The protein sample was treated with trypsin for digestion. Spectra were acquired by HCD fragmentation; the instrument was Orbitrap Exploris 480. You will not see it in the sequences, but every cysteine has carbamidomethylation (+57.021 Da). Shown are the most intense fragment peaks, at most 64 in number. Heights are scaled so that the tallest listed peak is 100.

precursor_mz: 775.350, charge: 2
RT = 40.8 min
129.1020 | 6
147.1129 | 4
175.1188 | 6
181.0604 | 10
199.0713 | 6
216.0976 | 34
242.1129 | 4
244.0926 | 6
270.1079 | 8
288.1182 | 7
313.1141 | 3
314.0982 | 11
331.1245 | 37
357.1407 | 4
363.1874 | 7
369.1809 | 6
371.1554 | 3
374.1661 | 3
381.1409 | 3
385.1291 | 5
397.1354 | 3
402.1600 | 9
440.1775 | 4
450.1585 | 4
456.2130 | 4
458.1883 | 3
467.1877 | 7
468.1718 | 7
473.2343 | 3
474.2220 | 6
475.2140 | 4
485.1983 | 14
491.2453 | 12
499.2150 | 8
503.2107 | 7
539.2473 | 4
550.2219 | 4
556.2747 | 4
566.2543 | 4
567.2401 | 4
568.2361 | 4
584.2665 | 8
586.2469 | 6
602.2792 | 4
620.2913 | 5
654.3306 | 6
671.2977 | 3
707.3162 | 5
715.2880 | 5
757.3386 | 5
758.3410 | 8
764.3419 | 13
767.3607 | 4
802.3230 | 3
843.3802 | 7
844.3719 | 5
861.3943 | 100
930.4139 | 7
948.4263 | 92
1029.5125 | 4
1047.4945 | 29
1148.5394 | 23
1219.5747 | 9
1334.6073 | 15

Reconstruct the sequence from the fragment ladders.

Precursor record: m/z 775.350 | charge 2+ | neutral mass 1548.685 Da.

y ladder, starting at 19.018 for water plus a proton, read from the C-terminus:
y1 147.1129: +128.0951 = K
y3 363.1874: +216.0745 = a gap, perhaps D + T, or E + S
y4 491.2453: +128.0579 = Q
y5 620.2913: +129.0460 = E
y6 707.3162: +87.0249 = S
y7 764.3419: +57.0257 = G
y8 861.3943: +97.0524 = P
y9 948.4263: +87.0320 = S
y10 1047.4945: +99.0682 = V
y11 1148.5394: +101.0449 = T
y12 1219.5747: +71.0353 = A
y13 1334.6073: +115.0326 = D
Whole peptide (MH+) minus the last y ion: 215.09 = a gap, perhaps N + T, or Q + S

b fragments, read from the N-terminus, starting with one proton (1.007):
b2 216.0976: +215.0903 = a gap, perhaps N + T, or Q + S
b3 331.1245: +115.0269 = D
b4 402.1600: +71.0355 = A
b5 503.2107: +101.0507 = T
b6 602.2792: +99.0685 = V
b? 843.3802: +241.1010 = residues not identified by this step
b? 930.4139: +87.0337 = S

From these steps alone: {215.0903}DATVSPGSEQ{216.0745}K.

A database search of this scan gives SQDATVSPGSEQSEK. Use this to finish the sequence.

215.0903 = SQ (calculated 215.091)
216.0745 = SE (calculated 216.075)
The whole peptide comes to 1548.690 Da, against 1548.685 measured.

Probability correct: 0.99
Peak identities:
y1-H2O	129.10
y1	147.11
b2-NH3	199.07
b2	216.10
int SPG	242.11
int QD	244.09
int DAT-H2O	270.11
int DAT	288.12
b3-H2O	313.11
b3-NH3	314.10
b3	331.12
y3	363.19
int PGSE	371.16
a4	374.17
b4	402.16
y4-H2O	473.23
y4-NH3	474.22
a5	475.21
b5-H2O	485.20
y4	491.25
int PGSEQ	499.22
b5	503.21
b6-H2O	584.27
int PGSEQS	586.25
b6	602.28
y5	620.29
b7-H2O	671.30
y6	707.32
y7	764.34
b9	843.38
y8-NH3	844.37
y8	861.39
b10	930.41
y9	948.43
y10	1047.49
y11	1148.54
y12	1219.57
y13	1334.61